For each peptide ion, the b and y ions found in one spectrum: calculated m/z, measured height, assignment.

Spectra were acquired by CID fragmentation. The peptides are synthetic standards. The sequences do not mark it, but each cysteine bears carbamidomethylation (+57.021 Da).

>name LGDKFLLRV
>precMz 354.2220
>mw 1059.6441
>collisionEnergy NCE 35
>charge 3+
171.113  3 b2
250.681  3 y4^2
274.187  6 y2
281.155  3 b5^2
324.216  30 y5^2
337.697  6 b6^2
387.271  22 y3
388.263  8 y6^2
414.235  2 b4
445.777  15 y7^2
472.290  1 b8^2
474.287  100 y8^2
500.355  5 y4
561.303  4 b5
647.424  2 y5
END

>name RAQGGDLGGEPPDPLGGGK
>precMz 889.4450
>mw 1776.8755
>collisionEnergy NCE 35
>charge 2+
318.177  7 y4
431.261  2 y5
528.314  76 y6
568.278  2 b12^2
585.274  25 b6
643.341  2 y7
698.358  3 b7
740.394  2 y8
755.379  3 b8
812.401  4 b9
816.392  2 b18^2
837.446  56 y9
941.444  70 b10
1023.511  1 y11
1038.496  3 b11
1080.532  3 y12
1193.616  15 y13
1250.576  100 b13
1460.713  4 b15
1517.734  2 b16
1574.756  1 b17
END

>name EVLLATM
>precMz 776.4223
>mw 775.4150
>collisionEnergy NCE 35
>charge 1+
229.118  3 b2
251.106  3 y2
322.143  2 y3
342.202  13 b3
435.227  15 y4
455.286  40 b4
526.324  73 b5
548.311  16 y5
627.371  100 b6
647.380  3 y6
END

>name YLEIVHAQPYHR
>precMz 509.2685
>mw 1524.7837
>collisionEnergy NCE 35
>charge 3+
277.155  10 b2
406.197  3 b3
454.728  4 y7^2
477.756  3 b8^2
560.804  10 y9^2
572.294  5 y4
625.325  100 y10^2
681.867  12 y11^2
700.353  1 y5
771.390  2 y6
END

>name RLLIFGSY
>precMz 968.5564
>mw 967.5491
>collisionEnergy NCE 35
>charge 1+
383.277  14 b3
473.203  8 y4
496.361  26 b4
586.287  5 y5
643.429  36 b5
699.371  5 y6
700.450  37 b6
787.482  100 b7
812.455  6 y7
END

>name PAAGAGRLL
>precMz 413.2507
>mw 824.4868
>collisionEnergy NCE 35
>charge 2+
169.097  39 b2
240.134  20 b3
245.186  1 y2
291.161  3 b7^2
297.156  7 b4
329.206  2 y7^2
347.703  15 b8^2
368.193  13 b5
401.287  3 y3
458.309  25 y4
529.346  13 y5
581.315  2 b7
586.367  45 y6
657.404  100 y7
694.399  3 b8
728.441  23 y8
END

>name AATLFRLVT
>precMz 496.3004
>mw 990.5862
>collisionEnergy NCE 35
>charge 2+
219.134  2 y2
244.129  2 b3
332.218  1 y3
357.213  4 b4
387.237  7 b7^2
425.263  9 y7^2
436.771  100 b8^2
460.782  3 y8^2
635.388  18 y5
660.383  4 b6
748.472  4 y6
773.467  13 b7
849.519  4 y7
872.535  31 b8
END

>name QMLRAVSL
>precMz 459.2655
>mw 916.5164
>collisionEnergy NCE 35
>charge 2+
132.102  4 y1
219.134  100 y2
260.106  6 b2
300.668  1 b5^2
318.202  3 y3
350.202  5 b6^2
373.190  3 b3
389.239  3 y4
393.718  30 b7^2
529.292  3 b4
545.341  9 y5
600.329  3 b5
658.425  18 y6
699.397  36 b6
786.429  5 b7
END

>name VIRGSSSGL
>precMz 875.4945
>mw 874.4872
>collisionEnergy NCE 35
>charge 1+
276.155  4 y3
369.261  100 b3
426.282  19 b4
450.219  15 y5
507.241  13 y6
513.314  13 b5
600.346  21 b6
663.342  55 y7
687.378  23 b7
744.400  77 b8
776.426  15 y8
END

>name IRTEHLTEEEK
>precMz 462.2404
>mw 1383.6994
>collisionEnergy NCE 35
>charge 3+
147.113  3 y1
276.155  27 y2
319.174  43 b5^2
374.690  6 y6^2
375.716  22 b6^2
405.198  4 y3
426.240  12 b7^2
443.219  4 y7^2
490.762  11 b8^2
500.283  10 b4
534.241  8 y4
555.283  100 b9^2
558.264  2 y9^2
619.804  20 b10^2
635.288  51 y5
636.315  15 y10^2
637.342  41 b5
748.372  20 y6
750.426  11 b6
851.473  2 b7
END